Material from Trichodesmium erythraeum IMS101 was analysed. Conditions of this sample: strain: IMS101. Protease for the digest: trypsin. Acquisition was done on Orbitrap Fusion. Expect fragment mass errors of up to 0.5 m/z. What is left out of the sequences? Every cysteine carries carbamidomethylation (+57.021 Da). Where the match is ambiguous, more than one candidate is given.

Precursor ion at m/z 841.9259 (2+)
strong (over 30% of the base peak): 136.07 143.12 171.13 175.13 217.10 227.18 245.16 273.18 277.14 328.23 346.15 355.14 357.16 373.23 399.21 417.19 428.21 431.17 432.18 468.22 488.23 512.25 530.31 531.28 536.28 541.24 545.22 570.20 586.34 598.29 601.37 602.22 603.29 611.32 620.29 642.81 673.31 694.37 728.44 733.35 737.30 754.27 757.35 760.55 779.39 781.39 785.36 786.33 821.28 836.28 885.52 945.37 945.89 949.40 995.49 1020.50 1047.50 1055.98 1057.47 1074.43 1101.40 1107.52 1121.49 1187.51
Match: AVFPFTAIVGQEEM[+15.9949]K
Confidence: probable, 90%
PTMs: oxidation on M14; Matched intensity: 15%; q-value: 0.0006; From protein: Mg-protoporphyrin IX chelatase (Tery_3622, Q10YI2); Position in protein: 61-75; Measured neutral mass: 1681.837 Da; Order taken from the database: A1-V2, F3-F5, G10-K15
What each peak is:
m/z 737.30: y6+
m/z 836.28: y7+ +V
m/z 949.40: y8+ +I
m/z 1020.50: y9+ +A
m/z 1121.49: y10+ +T
m/z 171.13: b2+ +AV
m/z 143.12: a2+